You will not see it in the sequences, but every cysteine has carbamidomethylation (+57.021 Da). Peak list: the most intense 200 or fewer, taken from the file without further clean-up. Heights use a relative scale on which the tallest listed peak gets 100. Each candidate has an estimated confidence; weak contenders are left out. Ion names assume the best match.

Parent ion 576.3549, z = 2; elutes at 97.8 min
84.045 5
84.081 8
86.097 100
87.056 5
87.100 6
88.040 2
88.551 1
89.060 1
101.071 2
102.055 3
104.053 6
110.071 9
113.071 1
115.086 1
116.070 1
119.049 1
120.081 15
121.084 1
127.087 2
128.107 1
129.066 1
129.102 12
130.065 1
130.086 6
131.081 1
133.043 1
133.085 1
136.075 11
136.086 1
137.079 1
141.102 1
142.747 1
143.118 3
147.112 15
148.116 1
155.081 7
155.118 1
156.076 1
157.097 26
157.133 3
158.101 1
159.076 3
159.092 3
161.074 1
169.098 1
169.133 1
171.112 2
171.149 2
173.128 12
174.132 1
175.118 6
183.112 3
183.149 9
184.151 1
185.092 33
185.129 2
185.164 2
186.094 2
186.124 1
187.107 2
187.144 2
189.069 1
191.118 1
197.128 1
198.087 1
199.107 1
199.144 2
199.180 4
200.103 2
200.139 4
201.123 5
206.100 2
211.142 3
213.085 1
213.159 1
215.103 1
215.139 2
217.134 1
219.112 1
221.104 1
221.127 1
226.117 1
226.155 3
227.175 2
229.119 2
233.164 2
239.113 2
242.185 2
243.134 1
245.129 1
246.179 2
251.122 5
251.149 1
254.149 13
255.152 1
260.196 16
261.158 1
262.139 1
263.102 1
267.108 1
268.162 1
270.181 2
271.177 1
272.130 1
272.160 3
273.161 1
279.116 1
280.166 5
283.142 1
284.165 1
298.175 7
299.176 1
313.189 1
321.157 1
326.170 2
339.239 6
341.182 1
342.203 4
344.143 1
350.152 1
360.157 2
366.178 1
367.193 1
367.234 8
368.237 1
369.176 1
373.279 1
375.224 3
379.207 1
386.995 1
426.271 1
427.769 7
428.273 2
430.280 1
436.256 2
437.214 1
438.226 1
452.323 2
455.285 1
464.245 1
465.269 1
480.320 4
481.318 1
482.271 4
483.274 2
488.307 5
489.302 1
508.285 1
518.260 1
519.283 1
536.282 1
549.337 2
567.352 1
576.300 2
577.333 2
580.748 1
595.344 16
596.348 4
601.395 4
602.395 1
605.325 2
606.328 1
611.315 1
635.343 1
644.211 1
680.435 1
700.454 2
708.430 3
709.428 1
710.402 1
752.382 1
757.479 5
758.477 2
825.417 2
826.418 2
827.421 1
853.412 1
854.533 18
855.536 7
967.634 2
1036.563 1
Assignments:
147.11: y1
260.20: y2
375.22: y3
488.31: y4
601.40: y5
700.45: y6
757.48: y7
854.53: y8
427.77: y8++
185.09: b2
298.18: b3
129.10: y1-H2O
130.09: y1-NH3
242.19: y2-H2O
280.17: b3-H2O
157.10: a2
270.18: a3
567.35: prec-H2O++
127.09: internal PG-CO
155.08: internal PG
183.15: internal PL-CO
185.16: internal VI-CO
199.18: internal IL-CO
201.12: internal LD-CO
211.14: internal PL
213.16: internal VI
227.18: internal IL
229.12: internal LD
254.15: internal PGV
268.16: internal LPG
342.20: internal ILD
367.23: internal LPGV
455.29: internal ILDI
480.32: internal PGVIL
595.34: internal PGVILD
84.08: imm(K-NH3)
86.10: imm(L/I)
88.04: imm(D)
87.10: imm(L/I) M+1
148.12: y1 M+1
158.10: a2 M+1
184.15: internal PL-CO M+1
186.09: b2 M+1
255.15: internal PGV M+1
299.18: b3 M+1
368.24: internal LPGV M+1
428.27: y8++ M+1
596.35: internal PGVILD M+1
602.40: y5 M+1
758.48: y7 M+1
855.54: y8 M+1
Peptide call: SPLPGVILDIK
Est. probability: 99%
Modifications: none; Chemical formula: C54H94N12O15; Calculated monoisotopic mass: 1150.6962 Da; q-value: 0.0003; Neutral mass: 1150.695 Da; Residues the ladder does not order: S1-P2

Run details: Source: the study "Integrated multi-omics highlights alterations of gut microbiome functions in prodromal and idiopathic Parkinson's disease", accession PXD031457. Cleaved with trypsin. Analysis was carried out on Q Exactive HF.